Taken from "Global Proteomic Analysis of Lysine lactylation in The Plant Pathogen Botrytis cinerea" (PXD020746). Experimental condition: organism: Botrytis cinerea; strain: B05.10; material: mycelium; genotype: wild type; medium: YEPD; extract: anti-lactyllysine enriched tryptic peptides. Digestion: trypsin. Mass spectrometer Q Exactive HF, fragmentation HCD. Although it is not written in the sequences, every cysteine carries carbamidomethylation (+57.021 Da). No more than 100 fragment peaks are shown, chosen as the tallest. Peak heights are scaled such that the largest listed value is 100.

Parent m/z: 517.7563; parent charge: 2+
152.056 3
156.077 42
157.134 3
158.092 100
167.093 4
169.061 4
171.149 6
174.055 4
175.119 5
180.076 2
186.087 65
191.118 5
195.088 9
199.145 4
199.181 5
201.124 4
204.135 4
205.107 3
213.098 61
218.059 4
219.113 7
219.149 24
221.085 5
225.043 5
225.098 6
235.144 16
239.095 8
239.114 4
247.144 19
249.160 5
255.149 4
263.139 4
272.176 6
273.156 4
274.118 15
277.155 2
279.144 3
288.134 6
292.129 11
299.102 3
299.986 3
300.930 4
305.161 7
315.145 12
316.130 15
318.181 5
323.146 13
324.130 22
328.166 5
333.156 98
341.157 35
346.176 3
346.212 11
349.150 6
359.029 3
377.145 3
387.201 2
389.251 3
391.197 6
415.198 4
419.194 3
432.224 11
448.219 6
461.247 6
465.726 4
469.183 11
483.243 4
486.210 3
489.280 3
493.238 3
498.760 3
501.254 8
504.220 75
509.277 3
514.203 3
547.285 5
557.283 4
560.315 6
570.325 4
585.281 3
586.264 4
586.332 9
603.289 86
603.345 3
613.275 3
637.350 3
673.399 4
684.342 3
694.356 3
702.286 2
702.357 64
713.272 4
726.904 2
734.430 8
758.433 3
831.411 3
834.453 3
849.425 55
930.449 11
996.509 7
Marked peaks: y1 at 156.08; a2 at 158.09; b2-17 at 169.06; VV-28 internal at 171.15; b2 at 186.09; AF-28 internal at 191.12; y2-18 at 195.09; VV internal at 199.15; y2 at 213.10; AF internal at 219.11; FV-28 internal at 219.15; VY-28 internal at 235.14; FV internal at 247.14; VY internal at 263.14; YQ internal at 292.13; a3 at 305.16; b3-18 at 315.15; b3-17 at 316.13; AFV internal at 318.18; y3-18 at 323.15; y3-17 at 324.13; b3 at 333.16; y3 at 341.16; FVV internal at 346.21; YQG internal at 349.15; VYQ internal at 391.20; b4-17 at 415.20; b4 at 432.22; VYQG internal at 448.22; y4-18 at 486.21; y4 at 504.22; FVVY internal at 509.28; y5-17 at 586.26; y5 at 603.29; b6 at 694.36; y6 at 702.36; y7 at 849.43
Peptide candidates: {"NAFVVYQGH": "high"}
Molecular formula: C48H67N13O13 | Calculated monoisotopic mass: 1033.4981 Da | Intensity explained: 76% | Backbone bonds with an ion: 7 of 8 | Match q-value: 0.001 | Precursor neutral mass: 1033.498 Da